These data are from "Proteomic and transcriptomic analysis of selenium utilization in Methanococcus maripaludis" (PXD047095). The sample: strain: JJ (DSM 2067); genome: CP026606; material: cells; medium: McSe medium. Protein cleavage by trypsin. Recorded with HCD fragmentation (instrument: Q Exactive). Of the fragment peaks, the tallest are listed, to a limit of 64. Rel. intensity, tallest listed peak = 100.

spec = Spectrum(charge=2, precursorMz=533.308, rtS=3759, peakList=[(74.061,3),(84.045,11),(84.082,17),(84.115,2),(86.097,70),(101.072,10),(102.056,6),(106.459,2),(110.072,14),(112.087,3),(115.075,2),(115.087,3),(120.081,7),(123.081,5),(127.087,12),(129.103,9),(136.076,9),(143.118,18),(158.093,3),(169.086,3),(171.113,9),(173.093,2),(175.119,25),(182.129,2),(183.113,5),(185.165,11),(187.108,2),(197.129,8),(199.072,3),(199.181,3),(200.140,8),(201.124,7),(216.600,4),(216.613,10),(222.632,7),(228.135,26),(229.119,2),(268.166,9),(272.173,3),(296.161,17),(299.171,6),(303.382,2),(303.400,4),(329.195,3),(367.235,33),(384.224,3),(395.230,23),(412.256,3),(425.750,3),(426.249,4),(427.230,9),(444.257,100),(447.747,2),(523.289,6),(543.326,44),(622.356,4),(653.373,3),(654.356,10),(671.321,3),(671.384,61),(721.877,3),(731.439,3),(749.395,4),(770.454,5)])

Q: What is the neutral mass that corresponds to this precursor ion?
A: Multiplying (m/z − 1.00728) by 2 gives a neutral mass of 1064.601 Da.

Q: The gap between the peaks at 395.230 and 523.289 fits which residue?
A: Between the peaks lies a gap of 128.059, matching glutamine (Q), for which the residue mass is 128.059.

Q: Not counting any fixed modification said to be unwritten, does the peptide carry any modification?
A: Yes, it has cyclisation to pyroglutamate on the N-terminus.

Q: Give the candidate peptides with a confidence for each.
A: [Gln->pyro-Glu]-QLAVQVPTAR (confident)

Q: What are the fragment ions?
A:
m/z 74.061: immonium T
m/z 84.045: a1
m/z 86.097: immonium L/I
m/z 101.072: immonium Q
m/z 112.087: immonium R-NH3
m/z 143.118: AV-CO internal
m/z 158.093: y1-NH3
m/z 171.113: AV internal
m/z 173.093: TA internal
m/z 175.119: y1
m/z 197.129: a2
m/z 200.140: VQ-CO internal
m/z 228.135: VQ internal
m/z 268.166: a3
m/z 296.161: b3
m/z 299.171: AVQ internal
m/z 329.195: y3-H2O
m/z 367.235: a4
m/z 395.230: b4
m/z 412.256: LAVQ internal
m/z 426.249: y4-H2O
m/z 427.230: y4-NH3
m/z 444.257: y4
m/z 523.289: b5
m/z 543.326: y5
m/z 622.356: b6
m/z 653.373: y6-H2O
m/z 654.356: y6-NH3
m/z 671.384: y6
m/z 770.454: y7

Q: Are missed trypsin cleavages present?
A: No missed sites.

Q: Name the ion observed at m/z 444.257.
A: At m/z 444.257 the ion is y4, which denotes the last 4 residues (PTAR), charge 1+.